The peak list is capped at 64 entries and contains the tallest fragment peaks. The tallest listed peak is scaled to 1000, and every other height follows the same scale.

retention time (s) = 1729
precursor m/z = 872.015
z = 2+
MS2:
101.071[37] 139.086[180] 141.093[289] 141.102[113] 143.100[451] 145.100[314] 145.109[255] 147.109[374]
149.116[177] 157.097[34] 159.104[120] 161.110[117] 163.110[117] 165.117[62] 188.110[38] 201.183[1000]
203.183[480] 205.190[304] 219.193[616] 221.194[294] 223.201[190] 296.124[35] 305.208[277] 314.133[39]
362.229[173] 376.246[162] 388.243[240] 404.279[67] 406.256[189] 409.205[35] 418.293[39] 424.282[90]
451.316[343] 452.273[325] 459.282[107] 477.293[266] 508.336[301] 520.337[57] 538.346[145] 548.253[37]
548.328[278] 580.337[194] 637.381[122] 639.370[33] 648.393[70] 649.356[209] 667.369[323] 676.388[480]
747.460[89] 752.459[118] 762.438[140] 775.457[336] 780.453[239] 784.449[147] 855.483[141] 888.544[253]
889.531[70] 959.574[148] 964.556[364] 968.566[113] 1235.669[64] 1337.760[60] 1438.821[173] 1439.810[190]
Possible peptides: {"(+304.21)-TAAQVLAFEGK(+304.21)": 0.99}
Mods: an iTRAQ 8-plex tag on the N-terminus and an iTRAQ 8-plex tag on K11 | Calculated mass: 1742.0188 Da | Matched intensity: 30% | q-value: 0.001 | Source protein: Cation-transporting P-type ATPase (MAE_08270, B0JQJ0) | Location: 585-595 | Species: Microcystis aeruginosa | Precursor neutral mass: 1742.015 Da
Identified fragments: 101.071 Q immonium, 305.208 intact tag, 406.256 b1, 451.316 y1, 459.282 b2-H2O, 477.293 b2, 508.336 y2, 520.337 a3, 548.328 b3, 637.381 y3, 648.393 a4, 676.388 b4, 747.460 a5, 775.457 b5, 784.449 y4, 855.483 y5, 888.544 b6, 959.574 b7, 968.566 y6, 1235.669 b9, 1337.760 y10

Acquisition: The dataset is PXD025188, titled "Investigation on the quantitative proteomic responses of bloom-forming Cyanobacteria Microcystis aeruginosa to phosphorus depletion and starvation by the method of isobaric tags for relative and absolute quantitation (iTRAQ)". The sample was obtained from Microcystis aeruginosa. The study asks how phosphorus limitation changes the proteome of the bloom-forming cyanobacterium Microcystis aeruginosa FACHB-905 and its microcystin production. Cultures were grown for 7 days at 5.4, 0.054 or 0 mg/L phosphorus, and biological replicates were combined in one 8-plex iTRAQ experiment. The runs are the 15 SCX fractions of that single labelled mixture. Sample details: strain: FACHB-905; material: cells; medium: BG-11 with varied phosphorus; time: 7 days; mixed conditions: phosphorus 5.4 mg/L (2 replicates), 0.054 mg/L (3 replicates), 0 mg/L (3 replicates); fraction: SCX fraction 6. The digesting enzyme was trypsin. Recorded with HCD fragmentation (instrument: Q Exactive HF).